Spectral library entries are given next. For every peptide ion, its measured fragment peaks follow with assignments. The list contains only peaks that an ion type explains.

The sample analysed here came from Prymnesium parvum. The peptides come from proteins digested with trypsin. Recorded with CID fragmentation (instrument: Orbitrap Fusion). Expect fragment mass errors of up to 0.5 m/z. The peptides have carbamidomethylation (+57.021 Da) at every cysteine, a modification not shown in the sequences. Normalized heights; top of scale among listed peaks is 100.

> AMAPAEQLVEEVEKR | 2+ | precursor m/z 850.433
-----
303.3 (13) <y2>
432.3 (5) <y3>
531.4 (11) <y4>
571.2 (4) <b6>
660.3 (17) <y5>
699.3 (6) <b7>
713.9 (100) <y12^2>
749.4 (39) <y13^2>
789.5 (28) <y6>
790.4 (7) <y6+i>
812.4 (11) <b8>
841.5 (25) <precursor-H2O^2>
888.6 (32) <y7>
889.5 (6) <y7+i>
911.6 (7) <b9>
1001.7 (21) <y8>
1129.7 (17) <y9>
1130.7 (5) <y9+i>
1258.7 (10) <y10>
1268.6 (4) <b12>
1329.6 (5) <y11>
1426.7 (13) <y12>
1427.9 (10) <y12+i>
1525.7 (5) <b14>
-----
Match confidence: 0.99